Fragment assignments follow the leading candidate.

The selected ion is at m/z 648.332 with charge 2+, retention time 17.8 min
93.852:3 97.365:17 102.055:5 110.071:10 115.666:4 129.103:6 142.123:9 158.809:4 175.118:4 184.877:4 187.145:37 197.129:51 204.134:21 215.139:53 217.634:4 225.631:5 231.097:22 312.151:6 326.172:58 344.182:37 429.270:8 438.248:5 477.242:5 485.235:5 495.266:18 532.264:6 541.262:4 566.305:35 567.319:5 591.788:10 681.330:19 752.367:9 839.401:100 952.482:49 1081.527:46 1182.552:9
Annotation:
- 204.134: y(2)
- 438.248: y(4)
- 495.266: y(5)
- 566.305: y(6)
- 681.330: y(7)
- 752.367: y(8)
- 839.401: y(9)
- 952.482: y(10)
- 1081.527: y(11)
- 541.262: y(11)^2+
- 591.788: y(12)^2+
- 215.139: b(2)
- 344.182: b(3)
- 129.103: y(1)-18
- 532.264: y(11)-18^2+
- 197.129: b(2)-18
- 326.172: b(3)-18
- 187.145: a(2)
- 231.097: int TE
- 102.055: immonium E
- 110.071: immonium H
Candidates, best first:
1. ITEISADAGPHGK - 0.99
PTMs: none
Formula: C55H90N16O20
Calculated monoisotopic mass: 1294.6517 Da
Matched intensity: 87%
Backbone bonds with an ion: 10 of 12
Protein's organism: Paracoccus denitrificans
Neutral mass: 1294.649 Da

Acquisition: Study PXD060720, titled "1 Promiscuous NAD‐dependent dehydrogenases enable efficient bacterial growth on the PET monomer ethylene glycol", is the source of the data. The biological source of the sample is Paracoccus denitrificans SD1. Sample conditions: material: cells. Enzymatic digestion was performed using trypsin. Peptides were fragmented with HCD and the spectra were recorded on Orbitrap Exploris 480.